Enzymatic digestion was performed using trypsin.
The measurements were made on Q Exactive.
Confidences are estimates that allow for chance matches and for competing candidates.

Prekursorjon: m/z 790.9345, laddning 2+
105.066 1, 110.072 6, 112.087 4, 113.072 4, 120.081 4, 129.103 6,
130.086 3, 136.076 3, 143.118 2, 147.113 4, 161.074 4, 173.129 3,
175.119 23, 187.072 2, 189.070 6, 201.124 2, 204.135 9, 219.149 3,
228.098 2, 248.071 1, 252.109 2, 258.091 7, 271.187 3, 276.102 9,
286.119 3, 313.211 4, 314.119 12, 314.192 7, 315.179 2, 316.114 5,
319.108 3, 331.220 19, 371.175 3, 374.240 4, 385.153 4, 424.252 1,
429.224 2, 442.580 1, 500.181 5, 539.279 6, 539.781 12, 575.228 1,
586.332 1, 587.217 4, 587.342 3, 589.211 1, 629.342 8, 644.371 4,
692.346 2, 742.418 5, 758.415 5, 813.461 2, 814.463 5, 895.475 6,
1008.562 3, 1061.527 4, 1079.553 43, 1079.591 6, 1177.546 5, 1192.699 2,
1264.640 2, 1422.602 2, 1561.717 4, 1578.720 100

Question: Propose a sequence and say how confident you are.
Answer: GMSLIALHNGGGVGIGK
Confidence: 99%

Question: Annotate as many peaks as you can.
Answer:
- 110.07: immonium H
- 129.10: y1-H2O
- 130.09: y1-NH3
- 147.11: y1
- 161.07: a2
- 189.07: b2
- 204.14: y2
- 258.09: b3-H2O
- 276.10: b3
- 371.18: b4-H2O
- 374.24: y4
- 587.34: y7
- 644.37: y8
- 758.42: y9
- 895.48: y10
- 1008.56: y11
- 1079.59: y12
- 1192.70: y13
- 1264.64: b14

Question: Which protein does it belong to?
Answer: Urocanate hydratase (hutU, A0A0B7GRK8, Treponema phagedenis), residues 577 to 593.

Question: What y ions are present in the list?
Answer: y1, y2, y4, y7, y8, y9, y10, y11, y12 and y13.

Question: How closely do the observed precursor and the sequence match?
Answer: Error +2.5 ppm vs. calculated m/z 790.9325.

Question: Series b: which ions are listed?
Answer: b2, b3 and b14.